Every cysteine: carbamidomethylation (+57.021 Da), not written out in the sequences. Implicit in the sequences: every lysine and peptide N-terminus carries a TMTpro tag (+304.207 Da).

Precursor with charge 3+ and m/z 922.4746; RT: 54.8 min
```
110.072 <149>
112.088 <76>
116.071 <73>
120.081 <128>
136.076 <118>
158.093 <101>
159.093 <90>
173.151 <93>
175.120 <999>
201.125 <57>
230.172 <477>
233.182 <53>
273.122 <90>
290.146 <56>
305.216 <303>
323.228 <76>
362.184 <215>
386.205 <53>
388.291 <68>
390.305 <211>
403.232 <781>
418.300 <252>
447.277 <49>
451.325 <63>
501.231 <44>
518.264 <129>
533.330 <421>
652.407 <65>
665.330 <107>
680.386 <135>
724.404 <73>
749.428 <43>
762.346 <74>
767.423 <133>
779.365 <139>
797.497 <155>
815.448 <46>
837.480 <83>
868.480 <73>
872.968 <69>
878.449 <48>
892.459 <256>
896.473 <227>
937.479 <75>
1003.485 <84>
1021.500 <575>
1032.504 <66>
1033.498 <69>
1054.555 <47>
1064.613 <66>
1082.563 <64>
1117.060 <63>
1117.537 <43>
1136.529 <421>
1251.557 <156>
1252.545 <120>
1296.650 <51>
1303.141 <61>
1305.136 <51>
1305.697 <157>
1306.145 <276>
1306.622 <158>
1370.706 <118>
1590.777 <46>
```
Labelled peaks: y1 +R = 175.120 | y2 +D = 290.146 | y3 +L = 403.232 | y4 +D = 518.264 | y5 +F = 665.330 | y6 +N = 779.365 | y7 +L = 892.459 | y8 +E = 1021.500 | y9 +D = 1136.529 | y10 +D = 1251.557 | y15^2 = 1117.060 | b1 +I = 418.300 | b2 +D = 533.330 | b4 +FS = 767.423 | b5 +E = 896.473 | b6 +W = 1082.563 | b8^2 +KD = 815.448 | b9^2 +D = 872.968 | b10^2 +E = 937.479 | y1-17 = 158.093 | y2-17 = 273.122 | y3-17 = 386.205 | y4-17 = 501.231 | y6-17 = 762.346 | y8-18 = 1003.485 | b4-18 = 749.428 | a1 = 390.305 | a3 = 652.407 | a5 = 868.480 | a6 = 1054.555 | immonium R-17 = 112.088 | immonium F = 120.081 | immonium W = 159.093 | whole tag = 305.216
Candidate sequences:
#1 IDFSEWKDDELNFDLDR (high, 99%)
Mods: only the fixed ones
Mass error: +6.5 ppm
Matched intensity: 66%
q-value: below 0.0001
Protein: E3 ubiquitin-protein ligase MGRN1 (Mgrn1, Q9D074)
Location: 178-194
Protein's organism: Mus musculus
Neutral mass: 2764.402 Da
Order not fixed by the main ion series: F3-S4

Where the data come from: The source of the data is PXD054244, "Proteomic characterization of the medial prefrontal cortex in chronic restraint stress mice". The origin of the sample is Mus musculus. Conditions of this sample: material: medial prefrontal cortex. The enzyme used for digestion was trypsin. The peptides were measured on Orbitrap Fusion Lumos.